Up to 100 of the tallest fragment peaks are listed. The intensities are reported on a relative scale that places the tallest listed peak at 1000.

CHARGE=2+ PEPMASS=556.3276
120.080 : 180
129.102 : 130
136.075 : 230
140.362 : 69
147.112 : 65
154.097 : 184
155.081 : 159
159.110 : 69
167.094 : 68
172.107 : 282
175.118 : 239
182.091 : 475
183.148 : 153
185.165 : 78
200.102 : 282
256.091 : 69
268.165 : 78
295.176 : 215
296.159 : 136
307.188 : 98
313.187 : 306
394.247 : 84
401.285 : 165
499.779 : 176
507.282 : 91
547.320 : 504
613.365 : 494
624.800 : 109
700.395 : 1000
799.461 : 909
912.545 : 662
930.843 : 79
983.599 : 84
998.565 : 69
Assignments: 175.118 y1, 401.285 y3, 613.365 y5, 307.188 y5(2+), 700.395 y6, 799.461 y7, 912.545 y8, 983.599 y9, 200.102 b2, 313.187 b3, 182.091 b2-H2O, 295.176 b3-H2O, 296.159 b3-NH3, 394.247 b4-H2O, 172.107 a2, 547.320 parent-H2O(2+)
Sequence: QAIVSPDILR
Certainty: 99%
Alternatives: n/a
Modifications: none
Elemental formula: C49H86N14O15
Precursor error: +0.8 ppm
Share of listed intensity explained: 74%
Cleavages seen: 7 of 9
Protein: SNF-related serine/threonine-protein kinase (CELE_ZK524.4, G5EFV2)
Residues: 758-767
Species: Caenorhabditis elegans
Residues whose order the peaks leave open: P6-D7

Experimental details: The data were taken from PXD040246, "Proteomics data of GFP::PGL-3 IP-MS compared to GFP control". Sample species: Caenorhabditis elegans. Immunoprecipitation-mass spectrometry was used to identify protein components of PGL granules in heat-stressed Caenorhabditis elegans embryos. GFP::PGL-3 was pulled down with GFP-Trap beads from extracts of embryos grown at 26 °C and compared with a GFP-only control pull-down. Conditions of this sample: material: embryos; treatment: heat stress (26 °C); extract: GFP-Trap immunoprecipitation. The digestion used trypsin. The spectra come from Orbitrap Exploris 480, and fragmentation was by HCD.